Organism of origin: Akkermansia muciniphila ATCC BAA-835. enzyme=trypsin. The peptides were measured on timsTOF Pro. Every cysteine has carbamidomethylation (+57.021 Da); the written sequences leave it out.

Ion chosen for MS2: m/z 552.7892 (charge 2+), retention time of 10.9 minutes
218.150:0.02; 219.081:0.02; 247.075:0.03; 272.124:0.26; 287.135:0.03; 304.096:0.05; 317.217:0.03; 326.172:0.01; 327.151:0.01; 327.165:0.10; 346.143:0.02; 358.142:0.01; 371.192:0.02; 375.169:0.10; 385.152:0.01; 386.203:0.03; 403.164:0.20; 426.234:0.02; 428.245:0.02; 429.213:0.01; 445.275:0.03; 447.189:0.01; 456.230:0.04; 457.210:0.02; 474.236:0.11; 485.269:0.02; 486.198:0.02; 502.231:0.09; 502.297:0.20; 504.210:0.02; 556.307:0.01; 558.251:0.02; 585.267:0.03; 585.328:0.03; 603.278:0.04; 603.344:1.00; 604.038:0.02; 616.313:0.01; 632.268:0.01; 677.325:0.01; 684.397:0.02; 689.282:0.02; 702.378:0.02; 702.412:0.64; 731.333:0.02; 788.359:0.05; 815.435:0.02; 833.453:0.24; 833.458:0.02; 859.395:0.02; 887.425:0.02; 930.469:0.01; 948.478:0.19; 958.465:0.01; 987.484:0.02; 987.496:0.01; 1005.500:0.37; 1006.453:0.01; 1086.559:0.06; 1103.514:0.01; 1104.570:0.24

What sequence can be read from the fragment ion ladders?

Taking the precursor at m/z 552.7892 with its charge of 2+, we get a neutral mass of 1103.564 Da.

From the C-terminus, the y series, with water plus one proton (19.018) as its origin:
y2 218.150: +199.132 = possibly A + K
y3 317.217: +99.067 = V
y4 445.275: +128.058 = Q
y5 502.297: +57.022 = G
y6 603.344: +101.047 = T
y7 702.412: +99.068 = V
y8 833.453: +131.041 = M
y9 948.478: +115.025 = D
y10 1005.500: +57.022 = G
Gap from the last y ion to MH+: 99.07 = V

b-ion ladder, read starting at the N-terminus, from a single proton (1.007):
b 272.124: +271.117 = possibly D + R
b 403.164: +131.040 = M
b 502.231: +99.067 = V
b 603.278: +101.047 = T
b 788.359: +185.081 = possibly A + N, or G + Q
b 887.425: +99.066 = V
b 958.465: +71.040 = A
From the last b ion to the whole peptide (MH+, less water): 128.10 = K

matched_peptide = VGDMVTGQVAK; calculated_mass = 1103.564 Da.

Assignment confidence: 0.99
What each peak is:
mz,ion
218.150,y(2)
317.217,y(3)
445.275,y(4)
502.297,y(5)
603.344,y(6)
702.412,y(7)
833.453,y(8)
948.478,y(9)
1005.500,y(10)
272.124,b(3)
403.164,b(4)
502.231,b(5)
603.278,b(6)
788.359,b(8)
887.425,b(9)
958.465,b(10)
428.245,y(4)-NH3
485.269,y(5)-NH3
585.328,y(6)-H2O
684.397,y(7)-H2O
815.435,y(8)-H2O
930.469,y(9)-H2O
987.496,y(10)-H2O
385.152,b(4)-H2O
585.267,b(6)-H2O
375.169,a(4)
474.236,a(5)
1104.570,parent
247.075,internal DM
287.135,internal TGQ
304.096,internal GDM
346.143,internal DMV
386.203,internal VTGQ
447.189,internal DMVT